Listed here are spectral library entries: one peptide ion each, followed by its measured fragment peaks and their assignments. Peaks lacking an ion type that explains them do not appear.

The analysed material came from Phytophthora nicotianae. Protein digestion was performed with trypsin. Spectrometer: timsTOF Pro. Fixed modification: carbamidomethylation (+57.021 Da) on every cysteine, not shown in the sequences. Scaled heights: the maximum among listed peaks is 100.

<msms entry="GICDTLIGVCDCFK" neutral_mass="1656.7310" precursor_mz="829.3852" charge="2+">
<peak_mz>454.213 519.227 547.224 569.242 632.311 660.304 744.327 745.392 755.381 773.390 820.870 885.364 998.452 1111.533 1327.622</peak_mz>
<abundance>6.91 9.96 6.68 6.54 2.99 16.02 6.98 12.09 15.76 13.55 4.73 100.00 55.76 7.73 2.72</abundance>
<label>"y3" "a5" "b5" "y4" "a6" "b6" "y12++" "a7" "b7-H2O" "b7" "p-NH3++" "y7" "y8" "y9" "y11"</label>
</msms>
Posterior probability: 90%